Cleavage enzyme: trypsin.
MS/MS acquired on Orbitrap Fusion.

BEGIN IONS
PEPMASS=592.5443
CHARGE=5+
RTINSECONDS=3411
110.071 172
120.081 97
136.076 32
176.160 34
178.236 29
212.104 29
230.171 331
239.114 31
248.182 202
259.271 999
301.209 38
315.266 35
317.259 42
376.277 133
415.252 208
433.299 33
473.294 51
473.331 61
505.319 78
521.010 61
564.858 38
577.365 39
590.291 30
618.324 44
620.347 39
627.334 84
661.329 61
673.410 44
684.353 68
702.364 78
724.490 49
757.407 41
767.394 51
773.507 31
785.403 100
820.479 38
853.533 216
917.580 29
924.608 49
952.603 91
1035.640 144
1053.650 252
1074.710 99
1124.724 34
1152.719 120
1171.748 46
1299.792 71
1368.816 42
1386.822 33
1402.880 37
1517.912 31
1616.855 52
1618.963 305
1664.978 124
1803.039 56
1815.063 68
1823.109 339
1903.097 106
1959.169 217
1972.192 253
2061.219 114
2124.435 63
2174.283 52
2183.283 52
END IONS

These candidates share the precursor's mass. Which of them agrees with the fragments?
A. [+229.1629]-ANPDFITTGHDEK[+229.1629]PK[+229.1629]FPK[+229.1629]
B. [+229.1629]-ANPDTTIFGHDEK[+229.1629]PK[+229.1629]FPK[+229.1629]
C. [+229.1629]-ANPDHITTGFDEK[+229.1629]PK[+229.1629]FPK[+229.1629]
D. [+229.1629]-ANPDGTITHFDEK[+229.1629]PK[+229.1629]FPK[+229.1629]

[+229.1629]-ANPDGTITHFDEK[+229.1629]PK[+229.1629]FPK[+229.1629], listed as D.

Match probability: 99%
Peak identities: 110.071: imm(H), 120.081: imm(F), 230.171: whole tag, 301.209: b1+, 376.277: y1+, 415.252: b2+, 473.331: y2+, 521.010: y7+++, 627.334: b4+, 684.353: b5+, 757.407: a6+, 767.394: b6-H2O+, 785.403: b6+, 1074.710: y5+, 1823.109: y9+, 2061.219: y11+